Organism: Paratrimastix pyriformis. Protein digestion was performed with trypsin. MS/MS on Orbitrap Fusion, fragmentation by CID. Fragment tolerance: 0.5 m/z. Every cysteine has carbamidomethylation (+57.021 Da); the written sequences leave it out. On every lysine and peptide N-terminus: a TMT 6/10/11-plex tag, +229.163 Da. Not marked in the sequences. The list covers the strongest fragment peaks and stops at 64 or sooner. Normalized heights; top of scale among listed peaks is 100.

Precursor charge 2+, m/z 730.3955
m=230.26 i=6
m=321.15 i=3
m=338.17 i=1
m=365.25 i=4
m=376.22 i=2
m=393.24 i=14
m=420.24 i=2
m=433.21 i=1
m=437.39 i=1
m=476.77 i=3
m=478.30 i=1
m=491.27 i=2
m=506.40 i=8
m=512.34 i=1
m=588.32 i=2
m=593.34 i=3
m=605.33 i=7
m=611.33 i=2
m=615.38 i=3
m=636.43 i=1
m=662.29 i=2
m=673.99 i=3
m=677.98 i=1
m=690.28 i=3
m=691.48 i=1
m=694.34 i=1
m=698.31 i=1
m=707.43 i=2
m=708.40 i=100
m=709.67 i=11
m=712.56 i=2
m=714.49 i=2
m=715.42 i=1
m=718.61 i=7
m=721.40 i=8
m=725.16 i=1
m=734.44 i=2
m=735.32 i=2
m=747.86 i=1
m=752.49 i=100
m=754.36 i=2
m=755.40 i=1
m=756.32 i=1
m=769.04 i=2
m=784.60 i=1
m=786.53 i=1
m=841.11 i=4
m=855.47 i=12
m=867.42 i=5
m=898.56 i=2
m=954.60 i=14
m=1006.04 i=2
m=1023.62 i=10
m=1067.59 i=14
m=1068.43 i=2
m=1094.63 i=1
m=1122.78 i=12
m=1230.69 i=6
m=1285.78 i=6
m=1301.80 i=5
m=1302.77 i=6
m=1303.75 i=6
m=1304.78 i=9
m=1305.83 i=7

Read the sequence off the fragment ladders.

Neutral mass 1458.776 Da (precursor m/z 730.3955, 2+).

y ladder, starting at 19.018 for water plus a proton, read from the C-terminus:
y? 605.33: +586.31 = a stretch that the mass alone does not identify
y? 752.49: +147.16 = F
y? 867.42: +114.93 = D
y? 954.60: +87.18 = S
y? 1067.59: +112.99 = L/I
Difference between MH+ and the last y ion: 392.19 = Y with the terminal +229.16

Stepping through the b ions from the N-terminus, beginning from a proton (1.007):
b1 393.24: +392.23 = Y with the terminal +229.16
b2 506.40: +113.16 = L/I
b3 593.34: +86.94 = S
b4 708.40: +115.06 = D
b5 855.47: +147.07 = F
b7 1023.62: +168.15 = possibly A + P
b8 1122.78: +99.16 = V
b9 1285.78: +163.00 = Y
Taking water and the last b ion from MH+ leaves 155.99 = R

The steps fix YLSDF<168.15>VYR, where a mass stands for residues that they leave open. Each L may be isoleucine.

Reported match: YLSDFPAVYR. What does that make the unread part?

The gap of 168.15 is PA, calculated 168.090.
The whole peptide comes to 1458.771 Da, against 1458.776 measured.

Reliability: secure
Fragment assignments: 752.49 is y6 | 708.40 is b4 | 1067.59 is y9 | 393.24 is b1 | 954.60 is y8 | 1122.78 is b8 | 855.47 is b5 | 1023.62 is b7 | 506.40 is b2 | 721.40 is precursor-H2O^2 | 605.33 is y5 | 1285.78 is b9 | 867.42 is y7 | 365.25 is a1 | 321.15 is y2-NH3 | 593.34 is b3 | 690.28 is b4-H2O | 588.32 is y5-NH3 | 734.44 is y6-H2O | 1068.43 is y9+i